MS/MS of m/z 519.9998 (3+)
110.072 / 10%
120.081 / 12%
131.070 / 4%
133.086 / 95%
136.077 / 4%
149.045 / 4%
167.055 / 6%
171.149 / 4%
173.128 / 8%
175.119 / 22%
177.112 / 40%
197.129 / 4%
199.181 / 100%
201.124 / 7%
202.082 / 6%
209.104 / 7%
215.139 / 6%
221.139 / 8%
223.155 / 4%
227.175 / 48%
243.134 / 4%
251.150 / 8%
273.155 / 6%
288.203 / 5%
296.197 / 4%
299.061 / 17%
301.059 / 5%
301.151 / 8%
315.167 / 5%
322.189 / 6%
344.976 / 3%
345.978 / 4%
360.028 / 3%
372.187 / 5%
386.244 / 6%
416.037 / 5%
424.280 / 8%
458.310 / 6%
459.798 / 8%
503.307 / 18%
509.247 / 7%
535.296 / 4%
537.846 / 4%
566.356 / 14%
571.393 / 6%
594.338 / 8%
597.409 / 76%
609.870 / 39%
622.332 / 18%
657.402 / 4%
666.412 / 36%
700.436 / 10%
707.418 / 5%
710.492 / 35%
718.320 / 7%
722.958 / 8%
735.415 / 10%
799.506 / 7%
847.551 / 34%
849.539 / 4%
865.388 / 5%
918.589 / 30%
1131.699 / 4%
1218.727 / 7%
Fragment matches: 175.119 -> y(1) +R | 288.203 -> y(2) +L | 597.409 -> y(5) +PLV | 710.492 -> y(6) +L | 847.551 -> y(7) +H | 424.280 -> y(7)^2+ | 918.589 -> y(8) +A | 459.798 -> y(8)^2+ | 537.846 -> y(10)^2+ +GV | 1131.699 -> y(11) +G | 566.356 -> y(11)^2+ | 1218.727 -> y(12) +S | 609.870 -> y(12)^2+ | 666.412 -> y(13)^2+ +L | 722.958 -> y(14)^2+ +L | 227.175 -> b(2) +IL | 657.402 -> y(13)-18^2+ | 199.181 -> a(2) | 173.128 -> int. LS-28 | 201.124 -> int. LS | 202.082 -> int. SGG | 209.104 -> int. AH | 223.155 -> int. HL-28 | 251.150 -> int. HL | 301.151 -> int. SGGV | 315.167 -> int. LSGG | 322.189 -> int. AHL | 110.072 -> Imm-H
Candidate: ILLSGGVAHLPLVLR
Est. probability: 99%
Modifications: none
Molecular formula: C73H128N20O17
Mass error: +0.6 ppm
Intensity explained: 60%
Backbone bonds with an ion: 11 of 14
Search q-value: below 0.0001
Organism: Frankia alni
Neutral mass: 1556.978 Da

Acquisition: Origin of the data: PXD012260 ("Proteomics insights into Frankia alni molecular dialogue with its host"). The biological material was derived from Frankia alni ACN14a. Conditions of this sample: strain: ACN14a. Digestion: trypsin. The mass spectrometer was Q Exactive.